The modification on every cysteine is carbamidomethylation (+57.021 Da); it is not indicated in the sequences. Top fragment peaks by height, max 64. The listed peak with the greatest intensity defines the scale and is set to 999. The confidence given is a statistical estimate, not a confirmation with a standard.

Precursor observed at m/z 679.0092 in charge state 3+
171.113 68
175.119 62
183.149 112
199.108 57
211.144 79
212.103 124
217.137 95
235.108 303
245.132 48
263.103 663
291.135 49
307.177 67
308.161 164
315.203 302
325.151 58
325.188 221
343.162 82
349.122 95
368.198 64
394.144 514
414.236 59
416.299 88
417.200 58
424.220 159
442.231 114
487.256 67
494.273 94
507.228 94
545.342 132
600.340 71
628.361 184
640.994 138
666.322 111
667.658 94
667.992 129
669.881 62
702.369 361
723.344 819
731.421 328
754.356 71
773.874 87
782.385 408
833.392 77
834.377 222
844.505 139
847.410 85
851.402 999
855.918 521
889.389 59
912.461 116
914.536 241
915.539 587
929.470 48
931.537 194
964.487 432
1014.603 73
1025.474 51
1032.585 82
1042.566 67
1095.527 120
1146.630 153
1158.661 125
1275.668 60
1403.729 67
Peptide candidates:
1. NPLFCGAENTSLWELRK, 99%
Formula: C90H139N25O27S
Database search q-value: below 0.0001
Precursor neutral mass: 2034.006 Da
Marked peaks:
ion	m/z
b2	212.10
b3-18	307.18
b3-17	308.16
b3	325.19
y3	416.30
y4	545.34
y16^3	640.99
y12^2	702.37
y5	731.42
y13-17^2	773.87
y13^2	782.39
y6	844.51
y14-17^2	847.41
y14^2	855.92
b8	889.39
y15^2	912.46
y7	931.54
y8	1032.59
y9	1146.63
y10	1275.67
y12	1403.73
Probably mixed in: DFMIQGGDFTAR [z=2] - y1 175.12, b2 263.10, b3 394.14, y4 494.27, b4 507.23, y6 666.32, y7 723.34, y8 851.40, y9 964.49, y10 1095.53

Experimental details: The sample was prepared from Cricetulus griseus. Recorded for this sample: strain: CHO-K1GS (non-antibody producing); material: cell pellet; medium: CD FortiCHO with 4 mM L-glutamine; treatment: cycloheximide before harvest; dose: 100 µg/ml for 5 min; time: 96 h (exponential phase). Digestion: trypsin. Measured on Orbitrap Eclipse (HCD).